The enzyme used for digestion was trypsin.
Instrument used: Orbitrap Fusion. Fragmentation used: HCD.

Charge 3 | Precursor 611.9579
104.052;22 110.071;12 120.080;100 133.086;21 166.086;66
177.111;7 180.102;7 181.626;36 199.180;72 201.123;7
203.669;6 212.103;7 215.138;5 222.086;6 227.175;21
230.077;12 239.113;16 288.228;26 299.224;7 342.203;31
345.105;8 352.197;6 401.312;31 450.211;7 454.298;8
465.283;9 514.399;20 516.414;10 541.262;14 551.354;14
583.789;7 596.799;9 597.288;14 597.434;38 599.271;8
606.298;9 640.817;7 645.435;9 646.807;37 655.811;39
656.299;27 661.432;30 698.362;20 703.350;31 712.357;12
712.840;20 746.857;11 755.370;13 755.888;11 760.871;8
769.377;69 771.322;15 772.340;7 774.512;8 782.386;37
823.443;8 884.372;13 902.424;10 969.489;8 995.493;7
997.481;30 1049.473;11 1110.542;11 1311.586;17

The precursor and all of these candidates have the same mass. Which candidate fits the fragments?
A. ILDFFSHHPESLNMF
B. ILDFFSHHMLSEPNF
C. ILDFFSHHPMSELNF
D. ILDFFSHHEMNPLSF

Which one? A, ILDFFSHHPESLNMF.

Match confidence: 0.99
Annotated peaks: 166.086 -> y1, 227.175 -> b2, 342.203 -> b3, 997.481 -> b8, 655.811 -> b11^2, 712.357 -> b12^2, 769.377 -> b13^2, 646.807 -> b11-18^2, 703.350 -> b12-18^2, 760.871 -> b13-17^2, 199.180 -> a2, 969.489 -> a8, 201.123 -> int. SL, 541.262 -> int. PESLN, 104.052 -> Imm-M, 110.071 -> Imm-H, 120.080 -> Imm-F